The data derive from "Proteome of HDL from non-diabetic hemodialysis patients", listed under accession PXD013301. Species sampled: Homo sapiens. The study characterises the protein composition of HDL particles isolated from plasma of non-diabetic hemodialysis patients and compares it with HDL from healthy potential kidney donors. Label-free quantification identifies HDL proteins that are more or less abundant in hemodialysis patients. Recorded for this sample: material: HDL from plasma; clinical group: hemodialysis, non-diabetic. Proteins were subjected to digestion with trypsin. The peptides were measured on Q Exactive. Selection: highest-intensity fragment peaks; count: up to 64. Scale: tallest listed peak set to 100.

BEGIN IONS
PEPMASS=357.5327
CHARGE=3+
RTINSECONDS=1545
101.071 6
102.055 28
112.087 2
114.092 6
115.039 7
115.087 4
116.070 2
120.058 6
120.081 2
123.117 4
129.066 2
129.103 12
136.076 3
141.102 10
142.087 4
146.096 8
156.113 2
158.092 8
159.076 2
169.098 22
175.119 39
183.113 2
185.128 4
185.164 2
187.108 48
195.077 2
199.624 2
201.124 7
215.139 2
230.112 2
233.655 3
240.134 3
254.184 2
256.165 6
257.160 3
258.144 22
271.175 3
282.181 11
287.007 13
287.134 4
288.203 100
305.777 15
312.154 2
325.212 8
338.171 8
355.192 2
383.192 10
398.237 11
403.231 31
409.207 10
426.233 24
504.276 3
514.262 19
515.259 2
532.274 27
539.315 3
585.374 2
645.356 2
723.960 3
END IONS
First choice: AK[Carboxymethyl]PALEDLR
Conf.: 70%
Next best: anything else (30%)
Precursor neutral mass: 1069.576 Da
Fragment annotation: y1 = 175.119; y2 = 288.203; y3 = 403.231; y4 = 532.274; y5 = 645.356; b2 = 258.144; b3 = 355.192; b4 = 426.233; b5 = 539.315; y1-NH3 = 158.092; y2-NH3 = 271.175; y4-H2O = 514.262; b2-H2O = 240.134; b3-NH3 = 338.171; b3-H2O^2 = 169.098; b4-NH3 = 409.207; b7-H2O^2 = 383.192; a4 = 398.237; int AL = 185.128; int PAL = 282.181; immonium E = 102.055; immonium R-NH3 = 112.087